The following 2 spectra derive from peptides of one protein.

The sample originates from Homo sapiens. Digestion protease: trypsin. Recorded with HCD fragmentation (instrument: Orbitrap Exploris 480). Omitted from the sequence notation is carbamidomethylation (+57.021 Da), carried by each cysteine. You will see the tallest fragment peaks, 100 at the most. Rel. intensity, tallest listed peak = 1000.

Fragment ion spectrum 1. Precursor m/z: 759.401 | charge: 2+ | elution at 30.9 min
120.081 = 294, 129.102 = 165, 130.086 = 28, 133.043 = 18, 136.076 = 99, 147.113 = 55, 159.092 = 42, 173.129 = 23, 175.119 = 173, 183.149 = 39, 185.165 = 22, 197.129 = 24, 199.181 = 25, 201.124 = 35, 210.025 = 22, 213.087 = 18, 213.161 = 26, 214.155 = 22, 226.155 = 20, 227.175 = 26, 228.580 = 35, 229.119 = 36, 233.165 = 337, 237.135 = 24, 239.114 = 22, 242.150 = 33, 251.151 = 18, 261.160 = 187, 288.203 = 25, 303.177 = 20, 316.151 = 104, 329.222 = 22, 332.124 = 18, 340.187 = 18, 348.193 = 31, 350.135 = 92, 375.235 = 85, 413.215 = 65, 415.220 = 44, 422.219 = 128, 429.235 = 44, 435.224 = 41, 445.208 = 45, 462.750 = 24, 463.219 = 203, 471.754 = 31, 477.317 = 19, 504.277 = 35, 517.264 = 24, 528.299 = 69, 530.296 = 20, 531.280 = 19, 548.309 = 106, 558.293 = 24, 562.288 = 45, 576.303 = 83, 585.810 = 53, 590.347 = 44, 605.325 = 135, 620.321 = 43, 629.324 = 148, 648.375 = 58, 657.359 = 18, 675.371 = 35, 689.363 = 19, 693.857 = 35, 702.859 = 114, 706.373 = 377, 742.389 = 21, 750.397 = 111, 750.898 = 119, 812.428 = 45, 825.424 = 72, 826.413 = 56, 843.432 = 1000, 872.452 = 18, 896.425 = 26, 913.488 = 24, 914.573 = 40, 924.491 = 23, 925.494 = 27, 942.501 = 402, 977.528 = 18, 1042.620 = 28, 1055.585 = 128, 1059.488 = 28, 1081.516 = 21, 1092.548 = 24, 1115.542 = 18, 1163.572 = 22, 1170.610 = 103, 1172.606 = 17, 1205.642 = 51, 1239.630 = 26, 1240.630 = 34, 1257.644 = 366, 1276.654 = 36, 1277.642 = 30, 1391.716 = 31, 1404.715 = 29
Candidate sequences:
  LFSDLVHTTESLR [near certain, 99%]
Annotated peaks:
120.081: imm. F
173.129: internal SL-CO
175.119: y1
185.165: internal LV-CO
201.124: internal SL
213.161: internal LV
229.119: internal DL
233.165: a2
237.135: internal VH
239.114: internal HT
261.160: b2
288.203: y2
316.151: internal SDL
332.124: internal FSD-H2O
348.193: b3
350.135: internal FSD
375.235: y3
413.215: y7-H2O++
415.220: internal SDLV
422.219: y7++
435.224: a4
445.208: b4-H2O
462.750: y8-H2O++
463.219: b4
471.754: y8++
504.277: y4
528.299: y9++
548.309: a5
558.293: b5-H2O
576.303: b5
585.810: y10++
605.325: y5
620.321: y11-H2O++
629.324: y11++
657.359: b6-H2O
675.371: b6
693.857: y12-H2O++
702.859: y12++
706.373: y6
750.397: parent-H2O++
750.898: parent-H2O++ iso1
812.428: b7
825.424: y7-H2O
826.413: y7-NH3
843.432: y7
924.491: y8-H2O
942.501: y8
1055.585: y9
1170.610: y10
1239.630: y11-H2O
1240.630: y11-H2O iso1
1257.644: y11
1404.715: y12

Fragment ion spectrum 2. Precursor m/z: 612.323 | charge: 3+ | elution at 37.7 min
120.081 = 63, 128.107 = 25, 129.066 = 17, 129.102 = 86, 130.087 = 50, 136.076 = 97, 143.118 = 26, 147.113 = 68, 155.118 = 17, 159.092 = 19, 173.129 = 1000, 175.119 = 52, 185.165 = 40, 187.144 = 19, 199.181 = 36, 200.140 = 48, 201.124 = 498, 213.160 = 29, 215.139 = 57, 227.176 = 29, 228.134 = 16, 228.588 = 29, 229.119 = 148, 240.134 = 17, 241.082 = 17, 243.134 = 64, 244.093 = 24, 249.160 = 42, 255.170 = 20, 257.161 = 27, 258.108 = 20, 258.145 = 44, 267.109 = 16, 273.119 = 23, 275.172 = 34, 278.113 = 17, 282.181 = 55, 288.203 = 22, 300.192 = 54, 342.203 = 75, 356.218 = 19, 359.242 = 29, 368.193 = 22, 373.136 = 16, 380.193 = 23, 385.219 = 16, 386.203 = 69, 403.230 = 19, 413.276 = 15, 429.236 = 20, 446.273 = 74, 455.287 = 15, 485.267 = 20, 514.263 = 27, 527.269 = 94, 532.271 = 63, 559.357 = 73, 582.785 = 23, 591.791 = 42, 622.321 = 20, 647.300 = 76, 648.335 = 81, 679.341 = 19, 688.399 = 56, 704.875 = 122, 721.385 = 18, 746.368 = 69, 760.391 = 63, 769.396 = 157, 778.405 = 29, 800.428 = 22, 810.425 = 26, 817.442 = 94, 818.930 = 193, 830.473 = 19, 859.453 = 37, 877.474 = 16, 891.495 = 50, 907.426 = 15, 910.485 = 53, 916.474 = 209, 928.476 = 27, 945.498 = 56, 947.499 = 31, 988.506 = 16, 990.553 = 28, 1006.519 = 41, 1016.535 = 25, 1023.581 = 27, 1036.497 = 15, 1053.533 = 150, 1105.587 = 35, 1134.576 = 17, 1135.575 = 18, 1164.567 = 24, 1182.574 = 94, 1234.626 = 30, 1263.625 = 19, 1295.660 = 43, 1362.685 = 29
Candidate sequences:
  LSVLYNEAQEELSALR [near certain, 99%]
Annotated peaks:
136.076: imm. Y
173.129: a2
175.119: y1
201.124: b2
282.181: b3-H2O
288.203: y2
300.192: b3
359.242: y3
413.276: b4
446.273: y4
559.357: y5
688.399: y6
817.442: y7
928.476: y8-NH3
945.498: y8
1016.535: y9

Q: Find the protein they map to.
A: Centrosomal protein of 135 kDa (CEP135, Q66GS9).

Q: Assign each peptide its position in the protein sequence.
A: LFSDLVHTTESLR (36-48), LSVLYNEAQEELSALR (536-551).

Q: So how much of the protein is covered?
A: The sequence coverage is 29 of 1140 residues, equal to 3%.